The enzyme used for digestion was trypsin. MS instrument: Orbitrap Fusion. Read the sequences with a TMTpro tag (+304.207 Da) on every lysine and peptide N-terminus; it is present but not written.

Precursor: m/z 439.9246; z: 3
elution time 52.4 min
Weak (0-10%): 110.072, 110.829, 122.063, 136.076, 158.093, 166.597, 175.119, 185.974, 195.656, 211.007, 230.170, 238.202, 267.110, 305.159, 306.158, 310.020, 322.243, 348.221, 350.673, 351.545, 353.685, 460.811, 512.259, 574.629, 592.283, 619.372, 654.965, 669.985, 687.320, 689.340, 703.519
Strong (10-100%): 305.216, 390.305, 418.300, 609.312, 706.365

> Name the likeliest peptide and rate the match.
IPPPPAHER
Posterior probability: 99%

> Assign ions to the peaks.
110.072 [imm H], 158.093 [y1-NH3], 175.119 [y1], 267.110 [int HE], 305.159 [y5++], 305.216 [tag ion], 306.158 [int PAH], 353.685 [y6++], 390.305 [a1], 418.300 [b1], 512.259 [y4], 592.283 [y5-NH3], 609.312 [y5], 689.340 [y6-NH3], 706.365 [y6]

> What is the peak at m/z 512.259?
Assignment for m/z 512.259: y4, i.e. the last 4 residues (AHER), charge 1+.

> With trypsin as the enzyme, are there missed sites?
No missed sites.

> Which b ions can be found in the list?
b1.